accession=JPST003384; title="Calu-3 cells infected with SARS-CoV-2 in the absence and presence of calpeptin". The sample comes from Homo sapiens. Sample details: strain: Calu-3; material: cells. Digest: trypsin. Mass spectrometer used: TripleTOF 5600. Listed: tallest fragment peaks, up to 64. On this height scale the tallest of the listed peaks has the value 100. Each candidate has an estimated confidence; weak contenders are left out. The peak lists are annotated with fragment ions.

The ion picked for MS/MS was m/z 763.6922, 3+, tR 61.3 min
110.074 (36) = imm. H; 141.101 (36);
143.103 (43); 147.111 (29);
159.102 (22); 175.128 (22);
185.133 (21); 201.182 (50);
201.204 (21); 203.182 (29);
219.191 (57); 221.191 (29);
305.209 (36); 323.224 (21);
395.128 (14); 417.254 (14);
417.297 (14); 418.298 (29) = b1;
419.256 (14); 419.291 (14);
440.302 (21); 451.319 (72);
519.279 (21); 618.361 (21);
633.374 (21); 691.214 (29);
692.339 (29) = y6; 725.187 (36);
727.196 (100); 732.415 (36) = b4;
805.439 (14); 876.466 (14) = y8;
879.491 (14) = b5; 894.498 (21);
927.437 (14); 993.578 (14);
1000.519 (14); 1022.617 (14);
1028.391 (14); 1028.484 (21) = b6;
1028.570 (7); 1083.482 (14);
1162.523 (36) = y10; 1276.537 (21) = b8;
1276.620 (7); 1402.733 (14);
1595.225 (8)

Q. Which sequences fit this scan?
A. [iTRAQ8plex]-LAENFC[Methylthio]VC[Methylthio]HLATGDMLR
Confidence: confident
Close rivals: n/a